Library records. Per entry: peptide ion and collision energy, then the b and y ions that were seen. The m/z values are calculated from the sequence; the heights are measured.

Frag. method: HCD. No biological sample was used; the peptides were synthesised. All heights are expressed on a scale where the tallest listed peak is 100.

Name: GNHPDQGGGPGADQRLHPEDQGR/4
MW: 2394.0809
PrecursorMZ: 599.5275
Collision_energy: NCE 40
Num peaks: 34
175.119 18 y1
309.131 53 b3
351.164 92 y6^2+
360.199 100 y3
406.183 3 b4
412.546 15 y10^3+
419.694 5 y7^2+
475.226 52 y4
476.236 7 y8^2+
521.210 16 b5
525.926 33 y14^3+
544.933 8 y15^3+
554.286 6 y9^2+
604.269 42 y5
618.316 98 y10^2+
649.269 12 b6
675.829 27 y11^2+
696.326 10 y20^3+
701.321 79 y6
711.348 22 y12^2+
722.819 6 b15^2+
739.858 75 y13^2+
763.312 10 b8
779.361 13 b16^2+
788.385 44 y14^2+
816.896 18 y15^2+
820.333 33 b9
838.380 13 y7
845.406 16 y16^2+
847.891 8 b17^2+
873.917 30 y17^2+
937.946 12 y18^2+
951.464 8 y8
995.460 12 y19^2+

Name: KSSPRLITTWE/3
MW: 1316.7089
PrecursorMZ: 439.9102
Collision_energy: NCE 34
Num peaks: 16
148.060 100 y1
216.134 2 b2
278.664 1 b5^2+
303.166 1 b3
334.140 5 y2
335.206 1 b6^2+
391.748 5 b7^2+
400.219 1 b4
442.272 8 b8^2+
492.795 14 b9^2+
508.282 1 y8^2+
585.835 3 b10^2+
669.404 2 b6
782.488 3 b7
883.536 3 b8
984.584 7 b9

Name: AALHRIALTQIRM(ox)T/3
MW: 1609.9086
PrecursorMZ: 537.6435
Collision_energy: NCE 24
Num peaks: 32
120.066 5 y1
143.081 23 b2
256.166 9 b3
267.101 4 y2
268.647 1 y4^2+
275.166 11 b5^2+
331.708 27 b6^2+
332.676 6 y5^2+
367.227 89 b7^2+
383.200 21 y6^2+
393.224 8 b4
423.202 18 y3
423.769 72 b8^2+
439.742 5 y7^2+
474.293 44 b9^2+
536.286 43 y4
549.326 5 b5
594.864 11 b11^2+
609.853 31 y10^2+
662.410 3 b6
664.345 35 y5
672.915 6 b12^2+
678.382 100 y11^2+
733.447 13 b7
734.924 71 y12^2+
746.432 5 b13^2+
765.392 40 y6
770.443 7 y13^2+
846.531 11 b8
878.476 16 y7
947.578 2 b9
949.514 6 y8

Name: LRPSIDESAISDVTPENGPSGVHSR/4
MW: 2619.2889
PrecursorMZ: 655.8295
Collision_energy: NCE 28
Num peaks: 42
175.119 3 y1
262.151 4 y2
270.192 8 b2
341.698 2 b6^2+
370.196 2 y7^2+
379.520 7 y11^3+
398.707 2 y8^2+
399.210 8 y3
406.219 5 b7^2+
413.202 6 y12^3+
449.735 14 b8^2+
455.728 4 y9^2+
485.254 20 b9^2+
520.249 3 y10^2+
541.796 12 b10^2+
551.273 3 y16^3+
555.300 4 y5
568.776 100 y11^2+
585.312 28 b11^2+
619.300 59 y12^2+
642.825 7 b12^2+
668.834 12 y13^2+
682.388 8 b6
692.359 4 b13^2+
726.347 22 y14^2+
739.385 8 y7
742.883 5 b14^2+
769.863 65 y15^2+
796.406 10 y8
811.431 9 b7
826.405 17 y16^2+
861.924 4 y17^2+
898.463 10 b8
905.440 2 y18^2+
910.449 7 y9
969.500 54 b9
1039.492 2 y10
1082.584 8 b10
1136.544 19 y11
1169.616 2 b11
1237.592 2 y12
1284.643 3 b12

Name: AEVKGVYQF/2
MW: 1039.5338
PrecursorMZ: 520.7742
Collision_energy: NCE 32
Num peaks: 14
166.086 100 y1
201.087 49 b2
294.145 6 y2
300.155 9 b3
374.205 3 b7^2+
428.250 5 b4
457.208 3 y3
485.272 16 b5
584.340 70 b6
613.298 1 y5
741.393 9 y6
747.404 38 b7
840.461 14 y7
875.462 9 b8

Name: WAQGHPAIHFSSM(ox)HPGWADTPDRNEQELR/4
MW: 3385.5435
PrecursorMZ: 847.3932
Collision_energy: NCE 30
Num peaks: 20
175.119 17 y1
258.124 11 b2
288.203 26 y2
472.749 12 y7^2+
499.751 10 b9^2+
580.263 36 b5
595.283 7 y15^3+
616.802 10 b11^2+
629.313 100 y10^2+
686.826 8 y11^2+
748.353 7 b7
797.026 11 y20^3+
802.365 15 b14^2+
861.437 10 b8
892.422 77 y15^2+
936.437 56 y24^3+
960.951 10 y16^2+
1034.469 19 y17^2+
1065.474 20 b19^2+
1121.501 10 y19^2+

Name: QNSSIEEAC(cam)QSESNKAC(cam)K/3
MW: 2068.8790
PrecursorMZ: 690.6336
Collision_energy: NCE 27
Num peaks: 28
147.113 2 y1
243.109 9 b2
307.143 3 y2
330.141 1 b3
354.179 1 y6^2+
378.181 4 y3
418.700 1 y7^2+
462.216 3 y8^2+
526.245 1 y9^2+
606.261 12 y10^2+
620.318 1 y5
641.779 24 y11^2+
659.299 1 b6
706.301 32 y12^2+
707.350 7 y6
770.822 100 y13^2+
827.364 36 y14^2+
836.393 4 y7
859.379 1 b8
870.880 23 y15^2+
882.379 1 b16^2+
914.396 45 y16^2+
923.425 12 y8
962.394 1 b17^2+
971.417 10 y17^2+
1051.484 4 y9
1211.514 3 y10
1282.551 1 y11

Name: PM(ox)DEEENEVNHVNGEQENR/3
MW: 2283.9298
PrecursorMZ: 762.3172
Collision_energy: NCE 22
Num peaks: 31
175.119 11 y1
245.095 85 b2
289.162 39 y2
360.122 14 b3
418.204 6 y3
489.165 26 b4
541.752 37 y9^2+
546.263 13 y4
598.774 30 y10^2+
618.208 16 b5
648.308 19 y11^2+
670.757 66 b11^2+
712.829 9 y12^2+
720.291 100 b12^2+
732.327 25 y6
747.250 6 b6
769.851 38 y13^2+
777.312 22 b13^2+
834.372 26 y14^2+
846.370 77 y7
870.344 14 b15^2+
898.893 38 y15^2+
945.438 31 y8
963.415 19 y16^2+
990.336 13 b8
998.895 20 b17^2+
1020.928 97 y17^2+
1089.404 9 b9
1094.446 20 y18^2+
1196.540 12 y10
1203.447 11 b10

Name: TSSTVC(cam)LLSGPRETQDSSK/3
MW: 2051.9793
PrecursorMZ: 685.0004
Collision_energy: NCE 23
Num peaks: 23
147.113 1 y1
161.092 20 y3^2+
189.087 33 b2
234.145 1 y2
276.119 2 b3
321.177 3 y3
377.167 4 b4
476.235 7 b5
524.257 2 y9^2+
552.768 18 y10^2+
596.284 17 y11^2+
636.266 1 b6
652.826 17 y12^2+
709.368 15 y13^2+
749.350 1 b7
789.383 100 y14^2+
838.917 42 y15^2+
862.434 2 b8
866.912 1 b16^2+
889.441 34 y16^2+
932.957 96 y17^2+
949.466 2 b9
976.473 9 y18^2+

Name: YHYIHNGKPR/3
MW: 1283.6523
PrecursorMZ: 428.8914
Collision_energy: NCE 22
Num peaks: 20
175.119 1 y1
272.172 7 y2
286.169 10 y5^2+
301.130 43 b2
354.699 18 y6^2+
357.672 9 b5^2+
400.267 2 y3
411.241 12 y7^2+
414.693 11 b6^2+
443.204 2 b7^2+
457.288 12 y4
464.193 6 b3
492.772 100 y8^2+
507.251 2 b8^2+
561.302 20 y9^2+
571.331 15 y5
577.277 3 b4
708.390 4 y6
714.336 3 b5
821.474 1 y7